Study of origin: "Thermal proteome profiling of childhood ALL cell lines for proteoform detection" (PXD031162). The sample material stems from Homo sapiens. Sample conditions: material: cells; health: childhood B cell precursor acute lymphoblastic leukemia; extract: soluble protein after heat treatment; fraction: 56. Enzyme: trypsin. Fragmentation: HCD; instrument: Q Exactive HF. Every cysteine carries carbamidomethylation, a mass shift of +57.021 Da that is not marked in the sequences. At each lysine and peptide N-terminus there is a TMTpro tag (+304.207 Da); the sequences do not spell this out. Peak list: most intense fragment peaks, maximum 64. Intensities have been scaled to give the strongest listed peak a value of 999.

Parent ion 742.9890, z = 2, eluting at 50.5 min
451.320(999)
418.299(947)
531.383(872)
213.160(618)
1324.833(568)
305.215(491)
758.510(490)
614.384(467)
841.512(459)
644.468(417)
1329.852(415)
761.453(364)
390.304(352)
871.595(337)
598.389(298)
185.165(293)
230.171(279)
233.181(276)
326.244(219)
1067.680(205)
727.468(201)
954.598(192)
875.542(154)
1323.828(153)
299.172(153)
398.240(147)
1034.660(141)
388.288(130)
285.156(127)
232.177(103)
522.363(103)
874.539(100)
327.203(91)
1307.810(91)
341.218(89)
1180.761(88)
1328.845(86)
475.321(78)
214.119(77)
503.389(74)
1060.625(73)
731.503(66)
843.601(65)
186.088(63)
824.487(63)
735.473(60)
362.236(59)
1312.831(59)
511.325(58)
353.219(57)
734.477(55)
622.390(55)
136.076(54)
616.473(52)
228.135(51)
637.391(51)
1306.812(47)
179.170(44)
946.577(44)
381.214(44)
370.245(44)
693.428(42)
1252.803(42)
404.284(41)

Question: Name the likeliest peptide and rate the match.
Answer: LLINLYK
Certainty: 99%

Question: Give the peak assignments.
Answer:
451.320 y_1 +K
614.384 y_2 +Y
727.468 y_3 +L
841.512 y_4 +N
954.598 y_5 +I
1067.680 y_6 +L
418.299 b_1 +L
531.383 b_2 +L
644.468 b_3 +I
758.510 b_4 +N
871.595 b_5 +L
1034.660 b_6 +Y
824.487 y_4-NH3
390.304 a_1
503.389 a_2
616.473 a_3
843.601 a_5
734.477 p-NH3^2
228.135 int(IN)
341.218 int(LIN)
136.076 imm. Y
305.215 cleaved tag

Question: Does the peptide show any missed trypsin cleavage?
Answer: No, none.